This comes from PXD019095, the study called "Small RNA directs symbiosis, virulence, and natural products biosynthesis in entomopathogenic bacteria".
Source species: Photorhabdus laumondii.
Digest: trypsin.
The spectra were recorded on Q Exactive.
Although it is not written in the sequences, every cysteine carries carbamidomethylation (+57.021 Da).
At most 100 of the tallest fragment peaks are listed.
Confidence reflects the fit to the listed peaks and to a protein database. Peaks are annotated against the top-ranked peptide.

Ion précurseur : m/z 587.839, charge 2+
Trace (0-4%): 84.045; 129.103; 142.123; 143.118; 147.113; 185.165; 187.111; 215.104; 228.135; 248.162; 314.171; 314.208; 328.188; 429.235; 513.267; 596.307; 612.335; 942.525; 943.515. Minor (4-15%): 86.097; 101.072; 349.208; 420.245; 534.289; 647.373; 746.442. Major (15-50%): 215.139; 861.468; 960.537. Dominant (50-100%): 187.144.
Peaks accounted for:
147.113 → y1 +K
248.162 → y2 +T
349.208 → y3 +T
420.245 → y4 +A
534.289 → y5 +N
647.373 → y6 +L
746.442 → y7 +V
861.468 → y8 +D
960.537 → y9 +V
215.139 → b2 +TI
314.208 → b3 +V
429.235 → b4 +D
129.103 → y1-H2O
942.525 → y9-H2O
943.515 → y9-NH3
187.144 → a2
187.111 → VD-CO internal
215.104 → VD internal
228.135 → LN internal
314.171 → VDV internal
328.188 → IVD internal
86.097 → imm. L/I
Match: TIVDVLNATTK
Probability correct: 0.99
Lower-ranked matches: none
Molecular formula: C51H91N13O18
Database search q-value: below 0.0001
Protein: Outer membrane protein TolC (tolC, A0A6L9JMY8)
Precursor neutral mass: 1173.663 Da